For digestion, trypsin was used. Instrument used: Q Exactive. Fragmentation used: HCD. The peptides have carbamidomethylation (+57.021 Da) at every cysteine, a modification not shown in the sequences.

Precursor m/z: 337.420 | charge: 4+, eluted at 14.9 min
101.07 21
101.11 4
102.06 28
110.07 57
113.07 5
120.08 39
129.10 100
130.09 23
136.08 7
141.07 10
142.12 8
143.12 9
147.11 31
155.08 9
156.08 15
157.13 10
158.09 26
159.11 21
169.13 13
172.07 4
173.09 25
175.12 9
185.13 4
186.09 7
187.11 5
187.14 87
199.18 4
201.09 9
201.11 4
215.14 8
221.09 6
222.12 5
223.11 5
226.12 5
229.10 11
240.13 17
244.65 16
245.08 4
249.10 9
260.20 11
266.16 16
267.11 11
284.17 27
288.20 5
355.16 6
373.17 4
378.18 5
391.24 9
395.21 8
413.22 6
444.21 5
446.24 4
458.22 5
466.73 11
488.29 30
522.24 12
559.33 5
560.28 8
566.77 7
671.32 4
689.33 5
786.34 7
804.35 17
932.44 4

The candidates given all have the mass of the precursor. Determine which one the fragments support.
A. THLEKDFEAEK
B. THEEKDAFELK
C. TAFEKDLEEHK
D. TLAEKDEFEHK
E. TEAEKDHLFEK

Chosen: D (TLAEKDEFEHK). Totals of matched b and y ions: 1 for A, 2 for B, 4 for C, 11 for D and 1 for E.

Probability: 0.99
Fragment ions: 101.11 = immonium K, 102.06 = immonium E, 110.07 = immonium H, 120.08 = immonium F, 129.10 = y1-H2O+, 130.09 = y1-NH3+, 147.11 = y1+, 157.13 = internal LA-CO, 173.09 = internal AE-CO, 185.13 = internal LA, 187.14 = a2+, 201.09 = internal AE, 215.14 = b2+, 245.08 = internal DE, 249.10 = internal EH-H2O, 266.16 = y2-H2O+, 267.11 = internal EH, 284.17 = y2+, 355.16 = internal EKD-H2O, 373.17 = internal EKD, 378.18 = y9+++, 395.21 = y3-H2O+, 413.22 = y3+, 444.21 = internal AEKD, 458.22 = y7-NH3++, 466.73 = y7++, 522.24 = y8-H2O++, 560.28 = y4+, 566.77 = y9++, 671.32 = y5-H2O+, 689.33 = y5+, 786.34 = y6-H2O+, 804.35 = y6+, 932.44 = y7+